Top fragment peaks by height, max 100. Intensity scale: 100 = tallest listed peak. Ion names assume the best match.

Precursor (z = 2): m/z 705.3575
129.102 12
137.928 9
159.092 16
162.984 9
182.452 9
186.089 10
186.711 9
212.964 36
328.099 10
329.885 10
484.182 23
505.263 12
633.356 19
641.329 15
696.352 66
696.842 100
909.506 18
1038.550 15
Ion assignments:
505.263,y(4)
633.356,y(5)
909.506,y(7)
1038.550,y(8)
641.329,y(10)²⁺
186.089,b(2)
129.102,y(1)-H2O
484.182,b(4)-NH3
696.352,prec-H2O²⁺
696.842,prec-NH3²⁺
159.092,imm W
Best hit: QGWEYLKEQTK - very high
PTMs: none; Calculated mass: 1408.6987 Da; Precursor error: +1.3 ppm; Bond coverage: 6 of 10; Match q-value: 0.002; Source protein: MICOS complex subunit MIC13 (MICOS13, A0AAA9TCD6); Location: 204-214; Observed mass: 1408.700 Da; Order taken from the database: Y5-L6, E8-K11

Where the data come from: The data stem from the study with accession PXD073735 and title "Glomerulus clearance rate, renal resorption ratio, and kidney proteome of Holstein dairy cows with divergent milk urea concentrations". Organism: Bos taurus. Experimental condition: strain: German Holstein; material: kidney cortex and medulla; medium: total mixed ration, 15% crude protein. Peptides were produced with trypsin as the protease. Note that the instrument was Q Exactive HF.